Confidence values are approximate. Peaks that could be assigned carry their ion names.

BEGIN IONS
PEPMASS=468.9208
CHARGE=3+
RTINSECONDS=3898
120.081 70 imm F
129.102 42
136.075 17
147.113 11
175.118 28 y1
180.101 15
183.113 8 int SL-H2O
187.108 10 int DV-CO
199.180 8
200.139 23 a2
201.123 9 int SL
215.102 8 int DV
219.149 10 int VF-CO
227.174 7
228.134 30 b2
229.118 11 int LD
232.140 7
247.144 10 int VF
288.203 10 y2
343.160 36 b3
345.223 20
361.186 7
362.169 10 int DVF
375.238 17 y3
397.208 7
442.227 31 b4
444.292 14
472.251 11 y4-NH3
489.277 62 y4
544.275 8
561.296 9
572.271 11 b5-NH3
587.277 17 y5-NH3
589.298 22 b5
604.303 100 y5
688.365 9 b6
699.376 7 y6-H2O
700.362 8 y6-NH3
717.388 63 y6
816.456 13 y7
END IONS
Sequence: NLDVFVLDNSLR, 0.99
Chemical formula: C62H101N17O20; Precursor error: -0.2 ppm; Backbone bonds with an ion: 10 of 11; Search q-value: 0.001; Neutral mass: 1403.741 Da; Residues the ladder does not order: N1-L2

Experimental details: The digest was prepared with trypsin. The spectra were recorded with HCD fragmentation.